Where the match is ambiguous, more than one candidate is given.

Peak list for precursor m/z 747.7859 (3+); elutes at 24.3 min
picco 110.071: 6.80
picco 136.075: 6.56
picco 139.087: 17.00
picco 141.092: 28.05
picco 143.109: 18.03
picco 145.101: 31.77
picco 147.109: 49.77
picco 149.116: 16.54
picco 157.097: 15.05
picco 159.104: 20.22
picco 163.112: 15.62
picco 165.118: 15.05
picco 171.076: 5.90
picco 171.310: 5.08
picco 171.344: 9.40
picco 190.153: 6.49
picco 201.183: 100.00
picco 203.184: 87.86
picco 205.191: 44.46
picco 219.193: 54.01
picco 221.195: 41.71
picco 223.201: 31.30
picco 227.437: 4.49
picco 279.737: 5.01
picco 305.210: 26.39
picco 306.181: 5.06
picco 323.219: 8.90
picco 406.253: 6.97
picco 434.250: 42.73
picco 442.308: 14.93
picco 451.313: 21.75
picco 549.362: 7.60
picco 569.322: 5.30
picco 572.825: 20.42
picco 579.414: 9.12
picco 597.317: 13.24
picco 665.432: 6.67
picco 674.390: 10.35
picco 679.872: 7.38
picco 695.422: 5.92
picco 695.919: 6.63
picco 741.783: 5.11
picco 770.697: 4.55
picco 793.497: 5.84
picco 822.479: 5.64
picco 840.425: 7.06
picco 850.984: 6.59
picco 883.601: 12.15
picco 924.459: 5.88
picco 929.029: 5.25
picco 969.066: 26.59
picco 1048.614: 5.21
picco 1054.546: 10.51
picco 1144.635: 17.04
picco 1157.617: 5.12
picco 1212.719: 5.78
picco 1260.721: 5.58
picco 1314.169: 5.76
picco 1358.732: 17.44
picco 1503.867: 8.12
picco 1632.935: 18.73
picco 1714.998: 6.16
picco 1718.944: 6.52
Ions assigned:
mz,ion
451.313,y(1)+ +K[iTRAQ8plex]
883.601,y(2)+ +K[iTRAQ8plex]
442.308,y(2)++
549.362,y(4)++ +VD
1212.719,y(5)+ +D
434.250,b(1)+ +[iTRAQ8plex]-E
597.317,b(2)+ +Y
1144.635,b(4)+ +K[iTRAQ8plex]D
572.825,b(4)++
1358.732,b(6)+ +VD
679.872,b(6)++
406.253,a(1)+
569.322,a(2)+
741.783,prec-H2O+++
136.075,imm. Y
305.210,whole tag
Likeliest peptide: [iTRAQ8plex]-EYK[iTRAQ8plex]DVDK[iTRAQ8plex]K[iTRAQ8plex] (0.99)
PTMs: an iTRAQ 8-plex tag on the N-terminus, an iTRAQ 8-plex tag on K3, an iTRAQ 8-plex tag on K7 and an iTRAQ 8-plex tag on K8
Elemental formula: C73[13C]28H169N23[15N]4O28
Calculated mass: 2240.3451 Da
Precursor mass error: -4.1 ppm
Order not shown by the fragments: V5-D6

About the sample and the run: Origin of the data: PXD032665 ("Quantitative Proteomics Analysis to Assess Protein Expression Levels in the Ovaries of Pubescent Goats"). Origin (species): Capra hircus. Experimental condition: strain: Anhui white goat; material: ovary; itraq mix: prepubertal and pubertal ovaries. Proteins were proteolysed with trypsin. The instrument in this experiment was Q Exactive HF.